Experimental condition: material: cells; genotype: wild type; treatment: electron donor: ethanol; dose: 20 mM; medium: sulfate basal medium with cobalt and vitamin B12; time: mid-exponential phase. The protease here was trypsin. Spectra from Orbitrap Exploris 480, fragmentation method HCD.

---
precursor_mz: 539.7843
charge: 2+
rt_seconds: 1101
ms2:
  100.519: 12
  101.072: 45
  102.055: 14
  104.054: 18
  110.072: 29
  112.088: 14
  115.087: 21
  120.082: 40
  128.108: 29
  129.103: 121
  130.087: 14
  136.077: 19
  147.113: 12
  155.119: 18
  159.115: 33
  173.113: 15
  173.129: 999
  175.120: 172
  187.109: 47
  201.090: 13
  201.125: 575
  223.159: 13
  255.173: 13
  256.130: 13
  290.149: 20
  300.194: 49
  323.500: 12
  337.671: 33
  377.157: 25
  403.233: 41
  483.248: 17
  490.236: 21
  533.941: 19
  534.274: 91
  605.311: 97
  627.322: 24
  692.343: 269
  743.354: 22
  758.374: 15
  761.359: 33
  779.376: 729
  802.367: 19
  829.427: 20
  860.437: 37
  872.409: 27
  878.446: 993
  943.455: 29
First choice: TVVSSAMIDR (very strong, 99%)
Modified residues: none
Elemental formula: C44H79N13O16S
Precursor error: +4.8 ppm
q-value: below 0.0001
Source protein: Phosphoglucomutase, alpha-D-glucose phosphate-specific (C3Y92_11715, A0A4P6HP44)
Annotated peaks: 175.120 (y1) | 290.149 (y2) | 403.233 (y3) | 534.274 (y4) | 605.311 (y5) | 692.343 (y6) | 779.376 (y7) | 878.446 (y8) | 201.125 (b2) | 300.194 (b3) | 337.671 (y6-H2O 2+) | 761.359 (y7-H2O) | 860.437 (y8-H2O) | 173.129 (a2) | 159.115 (int VS-CO) | 187.109 (int VS) | 104.054 (imm. M) | 112.088 (imm. R-NH3)